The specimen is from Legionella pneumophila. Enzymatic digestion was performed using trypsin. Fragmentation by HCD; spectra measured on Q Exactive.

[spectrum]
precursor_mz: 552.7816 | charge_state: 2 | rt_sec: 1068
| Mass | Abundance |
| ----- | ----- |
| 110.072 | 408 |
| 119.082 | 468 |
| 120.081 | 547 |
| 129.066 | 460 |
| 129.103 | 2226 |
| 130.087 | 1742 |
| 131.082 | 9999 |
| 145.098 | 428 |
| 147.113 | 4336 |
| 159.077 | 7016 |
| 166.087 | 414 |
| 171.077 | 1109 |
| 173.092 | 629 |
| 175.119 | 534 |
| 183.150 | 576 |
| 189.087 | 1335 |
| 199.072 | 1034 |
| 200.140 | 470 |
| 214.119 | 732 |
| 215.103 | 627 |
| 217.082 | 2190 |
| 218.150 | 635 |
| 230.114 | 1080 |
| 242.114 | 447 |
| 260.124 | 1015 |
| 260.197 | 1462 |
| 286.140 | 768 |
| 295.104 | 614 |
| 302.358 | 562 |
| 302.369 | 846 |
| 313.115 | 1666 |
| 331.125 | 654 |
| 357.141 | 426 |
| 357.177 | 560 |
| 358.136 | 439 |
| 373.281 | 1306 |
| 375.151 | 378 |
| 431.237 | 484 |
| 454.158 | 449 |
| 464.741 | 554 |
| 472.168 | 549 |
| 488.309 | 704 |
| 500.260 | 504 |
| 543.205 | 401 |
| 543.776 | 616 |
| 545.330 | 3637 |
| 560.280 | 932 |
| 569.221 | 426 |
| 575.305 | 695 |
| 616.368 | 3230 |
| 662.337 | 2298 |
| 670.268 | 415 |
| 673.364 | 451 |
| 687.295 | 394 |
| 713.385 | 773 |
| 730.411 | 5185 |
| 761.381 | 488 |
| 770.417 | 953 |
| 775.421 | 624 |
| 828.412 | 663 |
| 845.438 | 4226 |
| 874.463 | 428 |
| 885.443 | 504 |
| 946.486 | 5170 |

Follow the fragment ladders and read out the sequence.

With a charge of 2+, the precursor at m/z 552.7816 amounts to 1103.549 Da as a neutral molecule.

y-ion ladder, read starting at the C-terminus, from H2O plus a proton (19.018):
y1 147.113: +128.095 = K
y2 260.197: +113.084 = L/I
y3 373.281: +113.084 = L/I
y4 488.309: +115.028 = D
y5 545.330: +57.021 = G
y6 616.368: +71.038 = A
y7 730.411: +114.043 = N
y8 845.438: +115.027 = D
y9 946.486: +101.048 = T
Gap from the last y ion to MH+: 158.07 = a gap that fits A + S, or G + T (order open)

b-ion ladder, read starting at the N-terminus, from a single proton (1.007):
b2 159.077: +158.070 = a gap that fits A + S, or G + T (order open)
b3 260.124: +101.047 = T
b4 375.151: +115.027 = D

From these steps alone: [158.070]TDNAGDLLK. Mass does not tell L from I, so L stands for either.

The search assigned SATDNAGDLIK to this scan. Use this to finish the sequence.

158.070: SA, 158.069 by calculation
Whole peptide: calculated 1103.546 Da, measured 1103.549.

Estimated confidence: 0.99
Fragment ions: 129.066 internal AG | 129.103 y1-18 | 130.087 y1-17 | 131.082 a2 | 145.098 internal AT-28 | 147.113 y1 | 159.077 b2 | 173.092 internal AT | 189.087 internal TD-28 | 199.072 internal TD-18 | 217.082 internal TD | 242.114 b3-18 | 260.124 b3 | 260.197 y2 | 286.140 internal GDL | 313.115 internal TDN-18 | 331.125 internal TDN | 357.141 b4-18 | 357.177 internal AGDL | 358.136 internal DNAG | 373.281 y3 | 375.151 b4 | 464.741 y9-18(2+) | 472.168 b5-17 | 488.309 y4 | 500.260 y10-18(2+) | 543.205 b6-17 | 543.776 precursor-18(2+) | 545.330 y5 | 616.368 y6 | 713.385 y7-17 | 730.411 y7 | 828.412 y8-17 | 845.438 y8 | 946.486 y9